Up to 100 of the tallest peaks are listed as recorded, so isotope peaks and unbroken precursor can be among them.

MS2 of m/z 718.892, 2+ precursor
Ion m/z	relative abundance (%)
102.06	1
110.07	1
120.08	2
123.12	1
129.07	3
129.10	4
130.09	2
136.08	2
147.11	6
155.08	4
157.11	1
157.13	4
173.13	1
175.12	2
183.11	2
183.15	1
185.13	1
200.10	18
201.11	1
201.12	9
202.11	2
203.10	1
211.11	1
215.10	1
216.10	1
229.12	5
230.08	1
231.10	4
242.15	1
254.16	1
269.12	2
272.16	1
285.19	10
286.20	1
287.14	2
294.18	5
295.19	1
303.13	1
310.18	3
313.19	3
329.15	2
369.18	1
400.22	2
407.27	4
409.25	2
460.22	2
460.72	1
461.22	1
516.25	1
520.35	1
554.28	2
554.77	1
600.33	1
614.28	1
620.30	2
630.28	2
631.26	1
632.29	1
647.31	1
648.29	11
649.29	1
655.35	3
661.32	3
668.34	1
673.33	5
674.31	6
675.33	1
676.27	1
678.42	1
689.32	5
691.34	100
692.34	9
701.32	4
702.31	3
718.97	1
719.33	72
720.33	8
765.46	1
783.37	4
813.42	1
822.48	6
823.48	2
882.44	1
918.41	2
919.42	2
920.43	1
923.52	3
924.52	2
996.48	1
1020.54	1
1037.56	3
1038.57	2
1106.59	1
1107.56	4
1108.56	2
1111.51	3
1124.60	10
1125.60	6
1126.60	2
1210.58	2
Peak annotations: 200.10 is b3, 285.19 is a4, 1124.60 is y11, 1125.60 is y11 13C, 147.11 is y1, 822.48 is y8, 294.18 is y2, 407.27 is y3, 129.10 is y1-18, 923.52 is y9, 1037.56 is y10, 129.07 is b2, 313.19 is b4, 823.48 is y8 13C, 120.08 is Imm-F, 130.09 is y1-17, 1038.57 is y10 13C, 924.52 is y9 13C, 400.22 is b5, 1126.60 is y11 13C2, 1106.59 is y11-18, 678.42 is y6, 286.20 is a4 13C, 520.35 is y4, 765.46 is y7, 303.13 is internal-SNT, 201.11 is b3 13C, 242.15 is internal-GAI, 1020.54 is y10-17, 295.19 is y2 13C, 272.16 is internal-AIS
Possible sequences:
* AGAISNTGSGTILFK: almost certain
Formula: C63H105N17O21
Calculated mass: 1435.7671 Da
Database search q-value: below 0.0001
Source protein: Asn/thr-rich large protein family protein (Esi_0016_0081, D7FLJ6)
Species: Ectocarpus siliculosus
Observed mass: 1435.769 Da
Order not shown by the fragments: A1-G2, G10-T11

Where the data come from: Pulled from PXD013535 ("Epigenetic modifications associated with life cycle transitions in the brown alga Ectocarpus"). Sample species: Ectocarpus siliculosus. Recorded for this sample: strain: Ec32; material: histones from isolated nuclei; extract: acid-extracted histones, SDS-PAGE gel band, protease digest. Enzymatic digestion was performed using trypsin. MS2 spectra: HCD, acquired on Q Exactive HF-X.